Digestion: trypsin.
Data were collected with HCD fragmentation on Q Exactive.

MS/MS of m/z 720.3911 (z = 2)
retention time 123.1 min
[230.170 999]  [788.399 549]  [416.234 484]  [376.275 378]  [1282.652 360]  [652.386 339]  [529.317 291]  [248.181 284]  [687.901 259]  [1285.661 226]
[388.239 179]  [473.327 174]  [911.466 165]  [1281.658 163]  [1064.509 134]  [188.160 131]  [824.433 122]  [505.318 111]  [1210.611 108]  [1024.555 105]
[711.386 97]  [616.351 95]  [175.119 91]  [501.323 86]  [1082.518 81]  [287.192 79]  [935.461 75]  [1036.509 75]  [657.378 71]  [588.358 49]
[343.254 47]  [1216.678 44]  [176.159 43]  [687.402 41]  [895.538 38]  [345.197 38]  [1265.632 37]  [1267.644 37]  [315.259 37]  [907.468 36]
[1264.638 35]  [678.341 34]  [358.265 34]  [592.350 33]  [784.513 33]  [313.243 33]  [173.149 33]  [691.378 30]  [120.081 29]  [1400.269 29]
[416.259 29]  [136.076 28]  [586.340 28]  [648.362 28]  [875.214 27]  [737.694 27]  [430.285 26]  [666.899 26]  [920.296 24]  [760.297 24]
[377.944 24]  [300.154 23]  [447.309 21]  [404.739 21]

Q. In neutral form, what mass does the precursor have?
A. 1438.768 Da; that is (m/z − 1.00728) times 2.

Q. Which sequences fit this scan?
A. (tmt)-GELSGDFEK(tmt)
P(correct): 99%

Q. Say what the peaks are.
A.
376.275,y1 +K(tmt)
505.318,y2 +E
652.386,y3 +F
824.433,y5 +GD
911.466,y6 +S
1024.555,y7 +L
287.192,b1 +(tmt)-G
416.234,b2 +E
529.317,b3 +L
616.351,b4 +S
788.399,b6 +GD
935.461,b7 +F
1064.509,b8 +E
358.265,y1-H2O
388.239,a2
501.323,a3
588.358,a4
907.468,a7
1036.509,a8
711.386,prec-H2O++
120.081,F immonium
230.170,tag ion

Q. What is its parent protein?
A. Annexin A6 (ANXA6, P08133), residues 232 to 240.

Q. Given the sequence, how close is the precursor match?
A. The calculated m/z equals 720.3928; accordingly, the error equals -2.3 ppm.

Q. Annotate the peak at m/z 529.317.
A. That peak, m/z 529.317, is b3: the first 3 residues (GEL), charge 1+.